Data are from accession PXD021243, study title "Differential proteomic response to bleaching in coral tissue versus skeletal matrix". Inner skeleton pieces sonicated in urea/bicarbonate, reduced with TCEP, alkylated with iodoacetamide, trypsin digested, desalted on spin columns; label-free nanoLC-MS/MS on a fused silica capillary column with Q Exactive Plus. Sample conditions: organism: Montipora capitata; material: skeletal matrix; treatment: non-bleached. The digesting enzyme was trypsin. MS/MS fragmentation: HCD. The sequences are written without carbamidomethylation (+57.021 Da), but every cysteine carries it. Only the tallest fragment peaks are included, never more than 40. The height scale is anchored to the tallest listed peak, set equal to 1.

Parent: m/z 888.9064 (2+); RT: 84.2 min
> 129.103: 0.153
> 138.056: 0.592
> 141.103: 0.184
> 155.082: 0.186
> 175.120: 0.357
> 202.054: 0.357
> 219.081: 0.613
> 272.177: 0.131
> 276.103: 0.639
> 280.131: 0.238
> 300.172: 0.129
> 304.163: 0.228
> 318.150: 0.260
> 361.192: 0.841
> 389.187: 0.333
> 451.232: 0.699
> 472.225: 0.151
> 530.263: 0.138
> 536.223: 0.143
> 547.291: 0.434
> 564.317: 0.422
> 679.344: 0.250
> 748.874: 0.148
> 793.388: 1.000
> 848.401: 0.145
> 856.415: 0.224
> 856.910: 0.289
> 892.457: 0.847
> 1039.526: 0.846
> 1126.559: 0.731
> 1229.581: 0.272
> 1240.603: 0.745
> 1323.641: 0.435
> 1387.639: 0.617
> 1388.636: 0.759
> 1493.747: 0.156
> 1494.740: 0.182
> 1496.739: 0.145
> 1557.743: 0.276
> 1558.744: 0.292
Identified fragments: 175.120 [y1], 219.081 [MS internal], 276.103 [b3], 304.163 [y2], 361.192 [a4], 389.187 [b4], 451.232 [y3], 472.225 [b5-CH4SO], 536.223 [b5], 547.291 [y4-NH3], 564.317 [y4], 679.344 [y5], 793.388 [y6], 856.415 [prec-CH4SO²⁺], 856.910 [prec-CH4SO²⁺ isotope], 892.457 [y7], 1039.526 [y8], 1126.559 [y9], 1240.603 [y10], 1323.641 [y11-CH4SO], 1387.639 [y11], 1388.636 [y11 isotope]
Interpretation: GMSIM[+15.9949]NSFVNDLFER picked at isotope +1 - 0.70 / GMSIM[+15.9949]N[+0.9840]SFVNDLFER - 0.15 / something unlisted - 0.15